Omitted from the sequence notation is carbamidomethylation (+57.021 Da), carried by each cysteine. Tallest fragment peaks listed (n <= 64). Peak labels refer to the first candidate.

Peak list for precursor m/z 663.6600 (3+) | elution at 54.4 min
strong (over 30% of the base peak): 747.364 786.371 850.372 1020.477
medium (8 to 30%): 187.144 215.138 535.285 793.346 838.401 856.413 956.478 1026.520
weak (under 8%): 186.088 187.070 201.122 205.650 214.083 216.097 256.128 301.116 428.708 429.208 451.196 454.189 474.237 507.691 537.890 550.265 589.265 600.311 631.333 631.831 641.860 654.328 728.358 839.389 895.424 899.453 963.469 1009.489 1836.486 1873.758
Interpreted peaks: 850.372 -> y_7, 1020.477 -> y_9, 786.371 -> y_15-H2O^2+, 856.413 -> b_9, 187.144 -> a_2, 793.346 -> y_6, 956.478 -> y_9-CH4SO, 1026.520 -> b_11, 215.138 -> b_2, 838.401 -> b_9-H2O, 550.265 -> y_4, 600.311 -> y_5-CH4SO, 451.196 -> y_3, 899.453 -> y_8-CH4SO, 839.389 -> b_9-NH3, 1009.489 -> b_11-NH3, 728.358 -> b_8, 186.088 -> int(GQ), 187.070 -> int(GE), 301.116 -> int(QGD)
Peptide: TLGQGDVGQLGLGENVM[+15.9949]ER (99%)
Molecular formula: C81H137N25O31S | Calculated mass: 1987.9633 Da | Precursor error: -2.6 ppm | Share of listed intensity explained: 70% | Protein: Regulator of chromosome condensation (RCC1, P18754) | Position in protein: 39-57 | Observed mass: 1987.958 Da | Order taken from the database: T1-L2, G3-G8, E14-N15, M17-R19

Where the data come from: The sample under study is from Homo sapiens. Recorded for this sample: material: exosomes (extracellular vesicles) from AML blasts; clinical group: acute myeloid leukemia; method: LC-MS/MS, Q Exactive. The technique used to fragment the peptides was HCD.